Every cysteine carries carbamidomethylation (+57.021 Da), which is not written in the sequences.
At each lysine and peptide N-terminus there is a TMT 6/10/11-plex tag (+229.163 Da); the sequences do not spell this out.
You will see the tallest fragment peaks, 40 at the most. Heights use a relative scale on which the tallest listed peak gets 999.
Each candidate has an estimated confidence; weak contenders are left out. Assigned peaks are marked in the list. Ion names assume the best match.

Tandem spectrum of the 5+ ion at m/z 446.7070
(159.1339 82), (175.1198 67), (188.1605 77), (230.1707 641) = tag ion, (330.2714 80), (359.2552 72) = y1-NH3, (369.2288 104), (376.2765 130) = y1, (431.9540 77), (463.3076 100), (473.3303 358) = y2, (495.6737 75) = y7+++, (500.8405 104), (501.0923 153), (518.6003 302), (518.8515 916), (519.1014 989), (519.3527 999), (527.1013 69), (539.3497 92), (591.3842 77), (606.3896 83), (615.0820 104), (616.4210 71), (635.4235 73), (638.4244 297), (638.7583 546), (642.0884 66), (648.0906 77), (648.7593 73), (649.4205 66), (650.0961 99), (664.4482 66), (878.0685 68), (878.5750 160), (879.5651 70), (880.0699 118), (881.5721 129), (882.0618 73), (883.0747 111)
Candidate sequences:
#1 ASKPKVTKPK | 90%
Chemical formula: C89[13C]20H190N19[15N]5O23 | Share of listed intensity explained: 16% | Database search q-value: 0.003 | Measured neutral mass: 2228.499 Da | Residues the ladder does not order: A1-K3, P4-K8

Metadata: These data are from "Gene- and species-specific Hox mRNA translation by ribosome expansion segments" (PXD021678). Source species: Mus musculus. Sample details: strain: C3H/10T1/2; material: cell lysate; extract: 4xS1m aptamer RNA pulldown, RNase A eluate. Proteolysis: trypsin. MS instrument: LTQ Orbitrap Elite | fragmentation: HCD.